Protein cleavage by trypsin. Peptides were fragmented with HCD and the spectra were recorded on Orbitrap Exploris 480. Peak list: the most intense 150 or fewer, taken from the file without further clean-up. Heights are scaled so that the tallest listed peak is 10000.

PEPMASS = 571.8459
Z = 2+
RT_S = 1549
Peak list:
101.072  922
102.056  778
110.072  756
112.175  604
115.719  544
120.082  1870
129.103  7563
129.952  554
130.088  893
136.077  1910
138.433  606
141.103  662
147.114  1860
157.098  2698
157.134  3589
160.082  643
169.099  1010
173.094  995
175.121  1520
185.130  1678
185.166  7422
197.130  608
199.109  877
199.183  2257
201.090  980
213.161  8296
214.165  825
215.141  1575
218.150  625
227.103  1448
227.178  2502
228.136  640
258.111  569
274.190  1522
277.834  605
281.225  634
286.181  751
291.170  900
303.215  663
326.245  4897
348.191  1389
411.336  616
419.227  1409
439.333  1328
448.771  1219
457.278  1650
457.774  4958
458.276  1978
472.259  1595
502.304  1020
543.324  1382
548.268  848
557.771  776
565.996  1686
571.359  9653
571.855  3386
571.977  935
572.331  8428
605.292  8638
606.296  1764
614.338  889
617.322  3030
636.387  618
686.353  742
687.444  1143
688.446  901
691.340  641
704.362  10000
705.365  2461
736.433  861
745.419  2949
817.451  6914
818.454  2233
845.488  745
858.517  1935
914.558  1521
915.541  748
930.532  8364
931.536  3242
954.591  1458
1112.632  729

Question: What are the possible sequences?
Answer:
- LVLLVGEAGSGK: 99%

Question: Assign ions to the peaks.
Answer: 102.06 imm(E), 129.10 y(1)-H2O, 130.09 y(1)-NH3, 147.11 y(1), 157.10 VG internal, 173.09 EA-CO internal, 185.17 a(2), 199.18 LL-CO internal, 201.09 EA internal, 213.16 b(2), 214.17 b(2) 13C, 227.18 LL internal, 258.11 GEA internal, 291.17 y(3), 326.25 b(3), 348.19 y(4), 411.34 a(4), 419.23 y(5), 439.33 b(4), 548.27 y(6), 605.29 y(7), 606.30 y(7) 13C, 686.35 y(8)-H2O, 704.36 y(8), 705.37 y(8) 13C, 817.45 y(9), 818.45 y(9) 13C, 930.53 y(10), 931.54 y(10) 13C

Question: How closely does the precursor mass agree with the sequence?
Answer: Compared with the calculated m/z (571.8426), the error amounts to +5.7 ppm.